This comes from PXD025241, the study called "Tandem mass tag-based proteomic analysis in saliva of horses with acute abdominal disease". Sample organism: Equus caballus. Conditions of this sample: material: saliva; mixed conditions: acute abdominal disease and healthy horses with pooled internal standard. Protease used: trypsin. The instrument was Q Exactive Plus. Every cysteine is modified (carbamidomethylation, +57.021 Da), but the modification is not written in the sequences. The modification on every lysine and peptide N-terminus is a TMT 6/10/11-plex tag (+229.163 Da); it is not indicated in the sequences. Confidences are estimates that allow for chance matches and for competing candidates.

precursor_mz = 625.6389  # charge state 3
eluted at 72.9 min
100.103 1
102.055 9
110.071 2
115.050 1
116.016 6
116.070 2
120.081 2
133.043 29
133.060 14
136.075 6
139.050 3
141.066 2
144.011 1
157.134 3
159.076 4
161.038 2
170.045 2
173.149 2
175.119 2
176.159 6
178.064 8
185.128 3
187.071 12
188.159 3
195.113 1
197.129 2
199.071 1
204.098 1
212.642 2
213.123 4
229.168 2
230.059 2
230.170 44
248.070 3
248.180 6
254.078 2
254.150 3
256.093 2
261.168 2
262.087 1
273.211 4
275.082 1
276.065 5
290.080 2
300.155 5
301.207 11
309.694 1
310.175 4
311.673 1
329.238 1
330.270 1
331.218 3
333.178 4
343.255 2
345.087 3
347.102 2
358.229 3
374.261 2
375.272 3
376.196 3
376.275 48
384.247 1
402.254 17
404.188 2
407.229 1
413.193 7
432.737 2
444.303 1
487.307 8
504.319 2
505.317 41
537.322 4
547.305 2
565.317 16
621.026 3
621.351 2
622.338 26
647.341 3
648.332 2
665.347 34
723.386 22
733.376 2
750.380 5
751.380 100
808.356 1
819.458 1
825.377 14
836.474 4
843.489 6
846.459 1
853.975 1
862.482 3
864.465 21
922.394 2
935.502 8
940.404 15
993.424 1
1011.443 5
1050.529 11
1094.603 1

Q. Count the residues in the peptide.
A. 12 residues.

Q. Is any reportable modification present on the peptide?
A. No, none to report.

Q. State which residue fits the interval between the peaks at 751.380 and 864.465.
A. The residue mass of leucine or isoleucine (L/I) is 113.084, which matches the gap of 113.085.

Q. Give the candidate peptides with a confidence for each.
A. ATYGELADCCEK
Assignment confidence: 99%

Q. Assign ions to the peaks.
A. 376.275 (y_1 +K); 505.317 (y_2 +E); 665.347 (y_3 +C); 333.178 (y_3^2+); 825.377 (y_4 +C); 413.193 (y_4^2+); 940.404 (y_5 +D); 1011.443 (y_6 +A); 301.207 (b_1 +A); 402.254 (b_2 +T); 565.317 (b_3 +Y); 622.338 (b_4 +G); 751.380 (b_5 +E); 864.465 (b_6 +L); 935.502 (b_7 +A); 1050.529 (b_8 +D); 487.307 (y_2-H2O); 647.341 (y_3-H2O); 808.356 (y_4-NH3); 404.188 (y_4-H2O^2+); 922.394 (y_5-H2O); 993.424 (y_6-H2O); 384.247 (b_2-H2O); 547.305 (b_3-H2O); 733.376 (b_5-H2O); 846.459 (b_6-H2O); 273.211 (a_1); 374.261 (a_2); 537.322 (a_3); 723.386 (a_5); 836.474 (a_6); 157.134 (int LA-CO); 159.076 (int GE-CO); 185.128 (int LA); 187.071 (int GE); 248.070 (int DC-CO); 262.087 (int CE-CO); 276.065 (int DC); 290.080 (int CE); 300.155 (int GEL); 347.102 (int ADC); 102.055 (E immonium); 133.043 (C(cam) immonium); 136.075 (Y immonium); 230.170 (cleaved tag)